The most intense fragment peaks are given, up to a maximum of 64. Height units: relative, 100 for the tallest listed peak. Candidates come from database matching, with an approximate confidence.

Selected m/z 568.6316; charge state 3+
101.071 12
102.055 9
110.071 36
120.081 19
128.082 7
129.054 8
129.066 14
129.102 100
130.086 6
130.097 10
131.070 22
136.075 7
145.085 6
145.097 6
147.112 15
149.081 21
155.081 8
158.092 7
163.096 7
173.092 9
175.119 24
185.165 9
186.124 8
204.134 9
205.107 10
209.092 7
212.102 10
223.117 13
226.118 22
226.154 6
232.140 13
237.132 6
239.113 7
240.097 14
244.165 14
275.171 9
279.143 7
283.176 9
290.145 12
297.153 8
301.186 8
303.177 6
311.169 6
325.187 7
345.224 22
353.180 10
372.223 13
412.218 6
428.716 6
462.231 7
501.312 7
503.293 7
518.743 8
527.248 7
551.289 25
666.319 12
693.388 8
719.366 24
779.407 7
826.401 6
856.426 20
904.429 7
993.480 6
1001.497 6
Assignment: QQLVELHHSESLQR - 0.90
Mods: none; Molecular formula: C72H118N24O24; Monoisotopic mass: 1702.8751 Da; Error: -1.2 ppm; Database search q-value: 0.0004; Stretches of unproven order: Q1-L6, S9-E10, S11-L12
Explained peaks:
101.071 12 a_1
102.055 9 immonium E
110.071 36 immonium H
120.081 19 unknown
128.082 7 unknown
129.054 8 unknown
129.066 14 unknown
129.102 100 unknown
130.086 6 unknown
130.097 10 unknown
131.070 22 unknown
136.075 7 unknown
145.085 6 unknown
145.097 6 unknown
147.112 15 unknown
149.081 21 unknown
155.081 8 unknown
158.092 7 y_1-NH3
163.096 7 unknown
173.092 9 unknown
175.119 24 y_1
185.165 9 unknown
186.124 8 unknown
204.134 9 unknown
205.107 10 unknown
209.092 7 unknown
212.102 10 unknown
223.117 13 unknown
226.118 22 unknown
226.154 6 unknown
232.140 13 unknown
237.132 6 unknown
239.113 7 b_2-H2O
240.097 14 b_2-NH3
244.165 14 unknown
275.171 9 unknown
279.143 7 unknown
283.176 9 unknown
290.145 12 unknown
297.153 8 unknown
301.186 8 unknown
303.177 6 y_2
311.169 6 unknown
325.187 7 unknown
345.224 22 unknown
353.180 10 b_3-NH3
372.223 13 unknown
412.218 6 unknown
428.716 6 y_7(2+)
462.231 7 unknown
501.312 7 unknown
503.293 7 y_4
518.743 8 unknown
527.248 7 unknown
551.289 25 unknown
666.319 12 unknown
693.388 8 b_6-H2O
719.366 24 y_6
779.407 7 y_13-H2O(2+)
826.401 6 unknown
856.426 20 y_7
904.429 7 unknown
993.480 6 y_8
1001.497 6 unknown

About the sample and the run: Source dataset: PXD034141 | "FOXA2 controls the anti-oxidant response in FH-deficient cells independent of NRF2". The sample analysed here came from Mus musculus. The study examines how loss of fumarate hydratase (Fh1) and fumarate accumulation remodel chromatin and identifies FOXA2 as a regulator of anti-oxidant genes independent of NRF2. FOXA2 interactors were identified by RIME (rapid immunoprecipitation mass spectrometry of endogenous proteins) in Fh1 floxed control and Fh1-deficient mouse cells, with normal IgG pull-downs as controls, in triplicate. The sample: strain: Fh1fl/fl cell line; material: cells; genotype: wild type (Fh1 floxed); time: 48 hours culture; extract: RIME immunoprecipitation, on-bead tryptic digest. Protein digestion was performed with trypsin. The peptide ions were fragmented by HCD; the mass spectrometer was Q Exactive HF.